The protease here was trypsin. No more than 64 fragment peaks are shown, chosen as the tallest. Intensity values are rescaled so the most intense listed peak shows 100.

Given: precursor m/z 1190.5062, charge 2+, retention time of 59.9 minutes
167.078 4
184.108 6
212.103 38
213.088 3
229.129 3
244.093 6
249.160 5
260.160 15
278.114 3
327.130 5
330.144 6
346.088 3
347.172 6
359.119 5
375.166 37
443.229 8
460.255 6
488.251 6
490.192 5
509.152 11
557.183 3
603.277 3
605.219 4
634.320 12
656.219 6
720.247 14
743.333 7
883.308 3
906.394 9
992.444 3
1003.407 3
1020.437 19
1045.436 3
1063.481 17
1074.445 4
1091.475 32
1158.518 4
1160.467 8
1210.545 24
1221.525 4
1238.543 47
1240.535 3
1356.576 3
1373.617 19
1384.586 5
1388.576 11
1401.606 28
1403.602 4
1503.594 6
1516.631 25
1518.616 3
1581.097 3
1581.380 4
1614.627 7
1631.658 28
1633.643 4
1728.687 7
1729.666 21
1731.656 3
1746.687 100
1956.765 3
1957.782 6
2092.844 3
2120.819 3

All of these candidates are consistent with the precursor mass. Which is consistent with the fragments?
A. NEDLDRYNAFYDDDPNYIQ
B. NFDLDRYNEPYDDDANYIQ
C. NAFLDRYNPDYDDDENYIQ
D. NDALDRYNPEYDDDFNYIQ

NEDLDRYNAFYDDDPNYIQ (A).

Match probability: 0.99
Peak assignments:
- 184.11: int PN-CO
- 212.10: int PN
- 213.09: int DP
- 244.09: b2
- 260.16: y2
- 278.11: int YN
- 327.13: int DPN
- 346.09: int DDD
- 359.12: b3
- 375.17: int PNY
- 488.25: int PNYI
- 490.19: int DPNY
- 509.15: int YDDD
- 634.32: y5
- 743.33: b6
- 906.39: b7
- 992.44: a8
- 1003.41: b8-NH3
- 1020.44: b8
- 1063.48: a9
- 1074.45: b9-NH3
- 1091.48: b9
- 1210.55: a10
- 1221.53: b10-NH3
- 1238.54: b10
- 1373.62: a11
- 1384.59: b11-NH3
- 1401.61: b11
- 1516.63: b12
- 1614.63: b13-NH3
- 1631.66: b13
- 1728.69: b14-H2O
- 1729.67: b14-NH3
- 1746.69: b14
- 1957.78: b16